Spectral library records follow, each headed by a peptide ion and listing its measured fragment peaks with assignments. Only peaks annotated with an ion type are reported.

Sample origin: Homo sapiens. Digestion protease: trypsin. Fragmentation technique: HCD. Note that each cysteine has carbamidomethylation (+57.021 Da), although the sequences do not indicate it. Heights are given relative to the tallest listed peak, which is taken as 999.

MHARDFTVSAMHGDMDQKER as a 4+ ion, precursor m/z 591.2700
    110.072 | 445 (immonium H)
    175.120 | 209 (y1)
    269.107 | 387 (b2)
    271.656 | 153 (y4-H2O++)
    272.149 | 237 (y4-NH3++)
    306.142 | 152 (b5++)
    403.697 | 149 (y6++)
    421.194 | 161 (b7-H2O++)
    430.200 | 253 (b7++)
    489.719 | 197 (y8++)
    514.244 | 169 (b9-H2O++)
    549.760 | 223 (b10-H2O++)
    558.249 | 556 (y9++)
    558.511 | 323 (y19++++)
    558.759 | 999 (b10++)
    560.318 | 252 (y4)
    587.015 | 179 (precursor-NH3++++)
    587.266 | 144 (precursor-NH3++++ isotope)
    623.773 | 170 (y10++)
    675.346 | 147 (y5)
    698.657 | 700 (y18+++)
    702.805 | 610 (y12++)
    744.343 | 483 (y19+++)
    752.343 | 199 (y13++)
    806.383 | 194 (y6)
    859.392 | 188 (b7)
    901.874 | 139 (b16++)
    978.434 | 539 (y8)
    1115.500 | 151 (y9)
    1116.526 | 190 (b10)
Assignment confidence: very high, 99%